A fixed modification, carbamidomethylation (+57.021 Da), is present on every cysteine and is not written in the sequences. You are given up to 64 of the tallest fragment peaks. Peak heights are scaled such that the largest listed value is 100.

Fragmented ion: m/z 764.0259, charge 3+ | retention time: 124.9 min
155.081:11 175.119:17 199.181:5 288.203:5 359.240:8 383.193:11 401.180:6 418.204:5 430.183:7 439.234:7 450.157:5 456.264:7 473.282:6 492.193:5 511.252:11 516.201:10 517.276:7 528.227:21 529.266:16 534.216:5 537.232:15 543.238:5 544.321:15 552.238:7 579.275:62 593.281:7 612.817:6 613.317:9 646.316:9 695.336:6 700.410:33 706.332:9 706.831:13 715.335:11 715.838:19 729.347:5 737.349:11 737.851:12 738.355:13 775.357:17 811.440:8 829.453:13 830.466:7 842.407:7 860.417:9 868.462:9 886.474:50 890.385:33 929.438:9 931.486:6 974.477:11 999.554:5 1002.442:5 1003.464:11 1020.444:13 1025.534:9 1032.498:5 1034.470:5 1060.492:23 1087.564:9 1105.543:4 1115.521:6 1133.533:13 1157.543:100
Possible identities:
1) EGDKVPSFCLPGIDEEVNER (99%)
Mods: only the fixed ones | Chemical formula: C97H152N26O36S | Theoretical neutral mass: 2289.0583 Da | Intensity explained: 52% | Backbone bonds with an ion: 12 of 19 | Measured neutral mass: 2289.056 Da | Residues whose order the peaks leave open: E1-V5, P6-F8, N18-E19
Annotated peaks: 1157.543 y10, 579.275 y10²⁺, 890.385 y7, 1060.492 y9, 715.838 y12²⁺, 775.357 y6, 175.119 y1, 529.266 b5, 1020.444 b9, 706.831 y12-H2O²⁺, 1133.533 b10, 511.252 b5-H2O, 155.081 internal PG, 383.193 internal PGID, 1003.464 y8, 646.316 y5, 860.417 b8, 842.407 b8-H2O, 517.276 y4, 401.180 y3-NH3, 1115.521 b10-H2O, 695.336 b7-H2O, 1002.442 b9-H2O, 492.193 internal PSFC, 418.204 y3

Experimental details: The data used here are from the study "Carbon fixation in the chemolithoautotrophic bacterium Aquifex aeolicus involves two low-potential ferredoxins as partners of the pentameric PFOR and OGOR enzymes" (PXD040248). The sample analysed here came from Aquifex aeolicus. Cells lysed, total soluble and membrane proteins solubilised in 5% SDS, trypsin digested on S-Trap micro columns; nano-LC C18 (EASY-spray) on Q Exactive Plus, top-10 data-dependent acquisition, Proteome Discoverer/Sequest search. Enzymatic digestion was performed using trypsin. Method used for fragmentation: HCD.